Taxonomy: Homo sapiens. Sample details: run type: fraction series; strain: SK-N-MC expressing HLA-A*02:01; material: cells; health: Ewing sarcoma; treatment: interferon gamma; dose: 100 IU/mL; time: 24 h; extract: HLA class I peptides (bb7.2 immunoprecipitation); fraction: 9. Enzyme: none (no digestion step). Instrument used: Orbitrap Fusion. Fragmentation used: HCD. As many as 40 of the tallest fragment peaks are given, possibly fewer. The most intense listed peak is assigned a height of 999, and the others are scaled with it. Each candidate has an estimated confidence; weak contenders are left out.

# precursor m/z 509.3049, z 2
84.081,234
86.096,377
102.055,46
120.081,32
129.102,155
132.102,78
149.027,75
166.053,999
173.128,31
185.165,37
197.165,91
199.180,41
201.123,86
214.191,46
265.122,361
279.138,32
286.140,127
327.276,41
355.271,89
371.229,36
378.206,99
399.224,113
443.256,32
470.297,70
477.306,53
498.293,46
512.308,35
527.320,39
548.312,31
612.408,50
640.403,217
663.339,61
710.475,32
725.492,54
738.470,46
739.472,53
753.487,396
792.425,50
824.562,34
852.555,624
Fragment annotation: y1+ +M(ox) = 166.053; y2+ +V = 265.122; y3+ +L = 378.206; y5+ +GL = 548.312; y6+ +D = 663.339; b3+ +KII = 355.271; b4+ +D = 470.297; b5+ +G = 527.320; b6+ +L = 640.403; b7+ +L = 753.487; b8+ +V = 852.555; y1-CH4SO+ = 102.055; y2-CH4SO+ = 201.123; a2+ = 214.191; a3+ = 327.276; a6+ = 612.408; a7+ = 725.492; a8+ = 824.562; precursor-CH4SO++ = 477.306; internal-IDG = 286.140; internal-IIDG = 399.224; immonium K-NH3 = 84.081; immonium L/I = 86.096
Peptide: KIIDGLLVM(ox)
Confidence: 99%
Competing matches: none
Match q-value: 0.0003 | Protein match: Peptidyl-prolyl cis-trans isomerase H (PPIH, O43447) | Protein positions: 143-151 | Neutral mass: 1016.595 Da | Stretches of unproven order: K1-I3